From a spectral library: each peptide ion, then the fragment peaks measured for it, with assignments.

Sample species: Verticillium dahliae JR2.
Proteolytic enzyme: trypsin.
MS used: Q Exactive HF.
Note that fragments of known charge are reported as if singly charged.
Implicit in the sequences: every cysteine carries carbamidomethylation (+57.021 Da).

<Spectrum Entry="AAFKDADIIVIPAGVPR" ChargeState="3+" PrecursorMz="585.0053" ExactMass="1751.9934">
<mz>129.103 141.103 169.098 175.119 185.165 226.119 255.146 272.172 282.146 297.193 325.188 428.261 461.249 499.300 533.271 543.278 578.338 579.329 596.352 604.311 656.358 690.344 709.435 719.338 803.427 808.503 814.411 832.422 917.507 931.480 945.505 1044.571</mz>
<y>2 2 3 3 1 4 11 5 1 5 5 9 2 11 3 3 2 1 100 2 1 3 10 10 3 9 1 34 1 1 21 6</y>
<annotation>"" "internal PA-CO" "internal PA" "y1" "" "internal PAG" "y2-NH3" "y2" "" "" "internal PAGV" "y4" "" "y5" "b5" "" "" "b11(2+)" "y6" "b6" "" "" "y7" "b7" "" "y8" "b8-H2O" "b8" "a9" "" "b9" "b10"</annotation>
</Spectrum>
Posterior probability: 0.99

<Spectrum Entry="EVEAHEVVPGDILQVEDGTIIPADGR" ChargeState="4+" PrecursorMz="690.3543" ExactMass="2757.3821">
<mz>190.053 200.140 201.125 228.135 229.117 232.140 233.190 242.150 256.092 258.133 270.109 277.216 328.157 347.168 355.196 383.192 418.204 462.912 498.223 515.172 515.258 566.254 624.331 627.335 628.341 638.821 677.288 693.346 695.299 723.403 741.420 776.356 794.366 825.393 875.422 893.436 899.490 1014.517 1076.503 1122.593 1125.569 1143.567 1162.538 1224.606 1262.585 1275.608 1276.641 1380.674 1388.689</mz>
<y>2 2 6 2 2 27 2 3 2 8 18 5 2 2 3 7 3 2 2 3 100 4 9 2 22 2 2 5 7 2 7 8 22 2 11 63 9 5 2 3 2 2 11 2 2 7 2 4 3</y>
<annotation>"" "internal QV-CO" "a2" "internal QV" "b2" "y2" "" "internal LQ" "" "y5(2+)" "internal PGD" "" "" "y3" "" "internal PGDI" "y4" "" "y5-NH3" "" "y5" "b5" "internal PGDILQ" "" "y6" "" "b6-H2O" "" "b6" "y7-H2O" "y7" "b7-H2O" "b7" "" "b8-H2O" "b8" "y9" "y10" "" "" "y11-H2O" "y11" "b11" "y12-H2O" "" "b12" "" "" "b13"</annotation>
</Spectrum>
Posterior probability: 0.99